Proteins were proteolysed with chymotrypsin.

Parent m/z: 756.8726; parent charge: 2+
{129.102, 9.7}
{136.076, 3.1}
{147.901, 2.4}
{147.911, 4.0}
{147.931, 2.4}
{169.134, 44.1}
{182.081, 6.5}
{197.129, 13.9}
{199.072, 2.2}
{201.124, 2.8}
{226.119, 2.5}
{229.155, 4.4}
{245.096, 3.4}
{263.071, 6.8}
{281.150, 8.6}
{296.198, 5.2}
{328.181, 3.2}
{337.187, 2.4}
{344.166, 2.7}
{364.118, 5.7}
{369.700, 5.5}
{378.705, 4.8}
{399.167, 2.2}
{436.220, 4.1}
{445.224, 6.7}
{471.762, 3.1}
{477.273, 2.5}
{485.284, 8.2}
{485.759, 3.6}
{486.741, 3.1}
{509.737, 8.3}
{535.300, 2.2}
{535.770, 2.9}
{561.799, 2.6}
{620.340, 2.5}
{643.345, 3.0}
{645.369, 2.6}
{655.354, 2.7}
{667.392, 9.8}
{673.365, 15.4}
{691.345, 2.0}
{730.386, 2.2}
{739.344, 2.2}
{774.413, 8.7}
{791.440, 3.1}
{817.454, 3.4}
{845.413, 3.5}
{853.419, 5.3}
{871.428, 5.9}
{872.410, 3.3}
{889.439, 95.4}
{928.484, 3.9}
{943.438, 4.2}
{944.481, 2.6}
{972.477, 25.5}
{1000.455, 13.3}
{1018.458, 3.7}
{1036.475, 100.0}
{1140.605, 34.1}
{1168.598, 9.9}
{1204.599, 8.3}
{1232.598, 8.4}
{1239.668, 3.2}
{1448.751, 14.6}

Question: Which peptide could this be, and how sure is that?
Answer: RLSQSTTDM(+15.99)PVVY (confidence 99%)

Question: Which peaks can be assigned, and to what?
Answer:
- imm Y, 136.076
- internal PV-CO, 169.134
- y1, 182.081
- internal PV, 197.129
- internal LS, 201.124
- internal M(+15.99)P, 245.096
- internal DM(+15.99), 263.071
- y2, 281.150
- internal PVV, 296.198
- b6-H2O++, 328.181
- b6++, 337.187
- internal M(+15.99)PV, 344.166
- internal TDM(+15.99), 364.118
- b7-H2O++, 378.705
- b8-H2O++, 436.220
- b8++, 445.224
- y4, 477.273
- b4, 485.284
- b9-H2O++, 509.737
- a6, 645.369
- b6-H2O, 655.354
- b6, 673.365
- b7, 774.413
- b8-H2O, 871.428
- b8-NH3, 872.410
- b8, 889.439
- b9-CH4SO, 972.477
- b9-H2O, 1018.458
- b9, 1036.475
- b11-CH4SO, 1168.598
- a11, 1204.599
- b11, 1232.598

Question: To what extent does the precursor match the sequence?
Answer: The m/z should be 756.8718 in theory, so the error is +1.1 ppm.